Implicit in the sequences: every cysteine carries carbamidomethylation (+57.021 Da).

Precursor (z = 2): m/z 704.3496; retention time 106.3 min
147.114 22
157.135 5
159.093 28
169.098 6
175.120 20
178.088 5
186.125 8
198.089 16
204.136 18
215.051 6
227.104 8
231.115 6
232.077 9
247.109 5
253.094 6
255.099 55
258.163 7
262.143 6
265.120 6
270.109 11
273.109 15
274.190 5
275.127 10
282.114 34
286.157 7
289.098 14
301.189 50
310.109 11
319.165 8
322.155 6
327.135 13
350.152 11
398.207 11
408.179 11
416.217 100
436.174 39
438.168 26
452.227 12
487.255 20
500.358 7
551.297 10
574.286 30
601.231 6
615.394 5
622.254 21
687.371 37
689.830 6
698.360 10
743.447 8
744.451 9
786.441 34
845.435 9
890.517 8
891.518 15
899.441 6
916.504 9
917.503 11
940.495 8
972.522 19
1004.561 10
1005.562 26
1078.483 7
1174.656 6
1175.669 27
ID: [Acetyl]-TEYWVISAPGDK - 0.99
Chemical formula: C65H94N14O21 | Calculated monoisotopic mass: 1406.6718 Da | Precursor mass error: +9.1 ppm | Cleavages seen: 10 of 11 | Protein match: V-type proton ATPase subunit C (692828, Q2F673) | Position in protein: 2-13 | Observed mass: 1406.685 Da | Order taken from the database: T1-E2
Peak assignments: 147.114: y1 | 262.143: y2 | 319.165: y3 | 416.217: y4 | 487.255: y5 | 574.286: y6 | 687.371: y7 | 786.441: y8 | 972.522: y9 | 273.109: b2 | 436.174: b3 | 622.254: b4 | 398.207: y4-H2O | 255.099: b2-H2O | 408.179: a3 | 169.098: internal-AP | 258.163: internal-WV-CO | 270.109: internal-PGD | 286.157: internal-WV | 322.155: internal-YW-CO | 350.152: internal-YW | 159.093: immonium W
Probably co-isolated: ACGLNFQDLIVR [z=2] - 175.120: y1 | 232.077: b2 | 274.190: y2 | 289.098: b3 | 500.358: y4 | 743.447: y6 | 890.517: y7 | 1004.561: y8

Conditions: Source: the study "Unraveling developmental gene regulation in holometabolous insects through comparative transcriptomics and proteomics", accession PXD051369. organism=Bombyx mori. Recorded for this sample: material: whole animal; time: egg, freshly laid (white); stage: egg. The proteins underwent trypsin digestion. Note that the data were acquired on Orbitrap Exploris 480 with HCD fragmentation.